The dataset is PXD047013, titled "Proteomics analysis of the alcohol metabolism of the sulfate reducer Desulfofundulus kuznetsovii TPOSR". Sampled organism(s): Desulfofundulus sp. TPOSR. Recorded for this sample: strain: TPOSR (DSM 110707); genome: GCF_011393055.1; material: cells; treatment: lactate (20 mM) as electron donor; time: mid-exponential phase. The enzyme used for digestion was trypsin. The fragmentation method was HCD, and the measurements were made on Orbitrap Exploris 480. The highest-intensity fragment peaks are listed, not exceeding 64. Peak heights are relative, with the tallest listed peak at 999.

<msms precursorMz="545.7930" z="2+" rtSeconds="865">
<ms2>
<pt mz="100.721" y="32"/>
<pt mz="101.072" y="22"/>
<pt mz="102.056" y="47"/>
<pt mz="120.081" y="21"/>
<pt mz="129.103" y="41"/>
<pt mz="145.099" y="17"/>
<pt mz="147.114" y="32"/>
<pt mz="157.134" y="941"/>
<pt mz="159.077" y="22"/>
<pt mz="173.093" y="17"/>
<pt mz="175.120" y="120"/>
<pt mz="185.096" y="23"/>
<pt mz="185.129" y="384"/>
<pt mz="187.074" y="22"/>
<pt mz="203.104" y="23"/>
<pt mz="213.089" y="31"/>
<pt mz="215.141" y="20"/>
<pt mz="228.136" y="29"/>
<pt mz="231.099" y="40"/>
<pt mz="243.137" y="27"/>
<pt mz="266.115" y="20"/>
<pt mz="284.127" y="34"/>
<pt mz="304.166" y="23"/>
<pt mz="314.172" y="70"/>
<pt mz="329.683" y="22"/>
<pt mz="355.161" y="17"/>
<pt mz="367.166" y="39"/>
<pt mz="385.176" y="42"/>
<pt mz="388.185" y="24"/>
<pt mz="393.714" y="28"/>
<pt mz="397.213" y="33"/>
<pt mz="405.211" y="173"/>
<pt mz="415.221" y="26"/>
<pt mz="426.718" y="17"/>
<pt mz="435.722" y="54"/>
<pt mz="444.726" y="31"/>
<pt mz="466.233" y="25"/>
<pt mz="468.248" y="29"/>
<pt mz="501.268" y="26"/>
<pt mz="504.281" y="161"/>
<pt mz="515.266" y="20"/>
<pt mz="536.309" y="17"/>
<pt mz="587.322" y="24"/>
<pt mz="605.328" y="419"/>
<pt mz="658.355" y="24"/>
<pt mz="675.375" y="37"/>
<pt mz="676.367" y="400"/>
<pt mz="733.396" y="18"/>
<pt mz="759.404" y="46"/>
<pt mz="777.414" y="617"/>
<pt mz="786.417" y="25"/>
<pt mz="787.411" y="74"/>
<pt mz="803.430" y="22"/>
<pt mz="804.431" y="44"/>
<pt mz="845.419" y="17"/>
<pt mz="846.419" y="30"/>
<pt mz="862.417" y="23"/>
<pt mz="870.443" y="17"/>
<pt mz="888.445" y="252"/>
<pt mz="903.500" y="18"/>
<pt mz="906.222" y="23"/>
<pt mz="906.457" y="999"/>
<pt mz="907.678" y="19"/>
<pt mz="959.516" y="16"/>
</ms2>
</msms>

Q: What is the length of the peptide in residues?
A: It contains 10 residues.

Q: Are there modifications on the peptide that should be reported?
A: Negative.

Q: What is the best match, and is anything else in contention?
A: AIETATVTER
Estimated confidence: 99%
Also possible: none in contention

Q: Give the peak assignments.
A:
102.056 → immonium E
145.099 → int TA-CO
157.134 → a2
173.093 → int TA
175.120 → y1
185.129 → b2
203.104 → int ET-CO
213.089 → int ET-H2O
215.141 → int IE-CO
231.099 → int ET
243.137 → int IE
304.166 → y2
314.172 → b3
329.683 → y6-H2O++
388.185 → y3-NH3
397.213 → b4-H2O
405.211 → y3
415.221 → b4
444.726 → y8-H2O++
468.248 → b5-H2O
501.268 → y9-H2O++
504.281 → y4
587.322 → y5-H2O
605.328 → y5
658.355 → y6-H2O
676.367 → y6
759.404 → y7-H2O
777.414 → y7
888.445 → y8-H2O
906.457 → y8

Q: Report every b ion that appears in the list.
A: b2, b3 and b4.